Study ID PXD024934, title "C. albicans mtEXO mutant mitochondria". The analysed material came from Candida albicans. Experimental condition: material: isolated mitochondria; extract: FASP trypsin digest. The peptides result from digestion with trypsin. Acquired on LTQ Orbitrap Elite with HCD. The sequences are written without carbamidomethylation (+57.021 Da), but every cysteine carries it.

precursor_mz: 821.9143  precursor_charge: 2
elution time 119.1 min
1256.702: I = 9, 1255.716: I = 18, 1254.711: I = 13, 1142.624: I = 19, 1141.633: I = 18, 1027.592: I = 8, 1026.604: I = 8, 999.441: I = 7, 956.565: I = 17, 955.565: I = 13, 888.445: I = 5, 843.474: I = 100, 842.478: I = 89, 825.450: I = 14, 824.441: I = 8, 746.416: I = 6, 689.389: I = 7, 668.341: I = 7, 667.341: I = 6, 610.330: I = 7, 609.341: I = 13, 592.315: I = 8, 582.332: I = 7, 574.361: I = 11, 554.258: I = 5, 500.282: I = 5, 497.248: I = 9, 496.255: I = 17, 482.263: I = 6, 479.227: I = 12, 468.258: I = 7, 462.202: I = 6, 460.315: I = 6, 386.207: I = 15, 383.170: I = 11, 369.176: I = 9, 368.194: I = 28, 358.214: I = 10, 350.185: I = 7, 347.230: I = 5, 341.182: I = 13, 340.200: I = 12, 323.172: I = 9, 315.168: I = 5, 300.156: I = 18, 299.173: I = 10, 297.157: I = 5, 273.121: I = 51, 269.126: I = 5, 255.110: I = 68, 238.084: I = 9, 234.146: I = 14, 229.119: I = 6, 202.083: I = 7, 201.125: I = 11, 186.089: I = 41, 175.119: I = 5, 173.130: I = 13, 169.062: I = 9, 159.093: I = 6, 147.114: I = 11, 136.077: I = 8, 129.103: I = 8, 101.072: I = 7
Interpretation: IGQFVVSTFGVDMDK
Assignment confidence: 0.60
Measured neutral mass: 1641.814 Da
Explained peaks: 101.072 [immonium Q]; 129.103 [y1-H2O]; 147.114 [y1]; 299.173 [b3]; 999.441 [y9]
Probably mixed in: ANSIIDALPGNNLLSK [z=2] - 186.089 [b2]; 234.146 [y2]; 273.121 [b3]; 347.230 [y3]; 460.315 [y4]; 842.478 [y8]; 1254.711 [y12]